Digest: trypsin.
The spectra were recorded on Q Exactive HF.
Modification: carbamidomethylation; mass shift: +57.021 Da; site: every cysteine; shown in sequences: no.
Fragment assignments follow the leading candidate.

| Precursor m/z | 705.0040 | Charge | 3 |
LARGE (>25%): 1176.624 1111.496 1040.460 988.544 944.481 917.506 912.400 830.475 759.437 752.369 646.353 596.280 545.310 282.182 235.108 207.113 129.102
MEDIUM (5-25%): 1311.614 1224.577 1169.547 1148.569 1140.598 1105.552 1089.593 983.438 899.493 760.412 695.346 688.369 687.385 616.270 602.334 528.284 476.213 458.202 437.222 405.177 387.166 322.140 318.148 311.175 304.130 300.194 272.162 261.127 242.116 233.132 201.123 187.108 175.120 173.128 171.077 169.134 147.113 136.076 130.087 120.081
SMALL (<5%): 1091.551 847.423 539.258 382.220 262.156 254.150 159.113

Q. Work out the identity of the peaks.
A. 175.120: y1, 539.258: y5, 596.280: y6, 695.346: y7, 752.369: y8, 912.400: y9, 983.438: y10, 1040.460: y11, 1111.496: y12, 1224.577: y13, 1311.614: y14, 261.127: y5-H2O++, 254.150: internal SLA-H2O, 272.162: internal SLA, 282.182: internal VSL-H2O, 300.194: internal VSL, 120.081: imm F, 136.076: imm Y

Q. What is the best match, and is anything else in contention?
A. GGGGGGFGRVSLAGACGVGGYGSR 99%

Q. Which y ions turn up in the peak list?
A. y1, y5, y6, y7, y8, y9, y10, y11, y12, y13 and y14.

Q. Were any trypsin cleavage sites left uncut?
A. No cut occurred after R9, so the count is 1.

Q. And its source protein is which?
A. Keratin, type II cytoskeletal 5 (KRT5, P13647), residues 40 to 63.

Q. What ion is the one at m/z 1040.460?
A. m/z 1040.460 is identified as y11, representing the last 11 residues (GACGVGGYGSR), charge 1+.